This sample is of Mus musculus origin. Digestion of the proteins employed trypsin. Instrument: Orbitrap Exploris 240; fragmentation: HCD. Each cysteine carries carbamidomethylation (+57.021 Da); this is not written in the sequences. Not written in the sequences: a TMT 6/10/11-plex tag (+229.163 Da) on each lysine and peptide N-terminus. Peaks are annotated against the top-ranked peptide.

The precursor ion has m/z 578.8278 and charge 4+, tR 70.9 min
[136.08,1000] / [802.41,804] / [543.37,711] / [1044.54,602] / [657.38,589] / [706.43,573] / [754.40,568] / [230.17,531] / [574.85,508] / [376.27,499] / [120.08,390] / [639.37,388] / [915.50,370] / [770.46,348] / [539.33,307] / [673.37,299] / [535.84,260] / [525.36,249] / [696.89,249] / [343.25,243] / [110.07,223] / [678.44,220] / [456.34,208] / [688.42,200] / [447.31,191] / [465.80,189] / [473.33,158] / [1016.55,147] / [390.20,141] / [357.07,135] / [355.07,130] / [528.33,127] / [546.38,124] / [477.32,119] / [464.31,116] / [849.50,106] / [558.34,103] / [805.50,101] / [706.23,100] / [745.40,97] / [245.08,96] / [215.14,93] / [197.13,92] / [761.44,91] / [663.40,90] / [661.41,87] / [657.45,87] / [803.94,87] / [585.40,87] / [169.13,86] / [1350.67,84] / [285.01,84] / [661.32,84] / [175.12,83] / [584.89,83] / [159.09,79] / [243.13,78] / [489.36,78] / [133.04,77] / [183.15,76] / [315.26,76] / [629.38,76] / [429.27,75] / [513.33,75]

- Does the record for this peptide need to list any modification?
  No, nothing to report.

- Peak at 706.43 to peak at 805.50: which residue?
  Subtraction gives 99.07, which matches the residue mass of valine (V) (99.07).

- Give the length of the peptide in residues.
  16 residues long.

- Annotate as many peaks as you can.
  y1 +K	376.27
y2 +A	447.31
y3 +V	546.38
y4 +D	661.41
y6^2 +IR	465.80
y7^2 +F	539.33
y8^2 +A	574.85
y9^2 +E	639.37
y10^2 +D	696.89
y11^2 +D	754.40
y12^2 +V	803.94
b1 +L	343.25
b2 +L	456.34
b3 +S	543.37
b4 +Y	706.43
b5 +V	805.50
y11-H2O^2	745.40
b3-H2O	525.36
b4-H2O	688.42
a1	315.26
a4	678.44
internal DE	245.08
Imm-F	120.08
Imm-Y	136.08
tag ion	230.17

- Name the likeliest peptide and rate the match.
  LLSYVDDEAFIRDVAK (prob. 0.99)

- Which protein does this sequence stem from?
  Glycogen phosphorylase, muscle form (Pygm, Q9WUB3), residues 522 to 537; the same sequence is also encoded elsewhere (other genes: 1).

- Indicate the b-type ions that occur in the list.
  b1, b2, b3, b4 and b5.

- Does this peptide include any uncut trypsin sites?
  Cleavage did not occur after R12; the total is 1.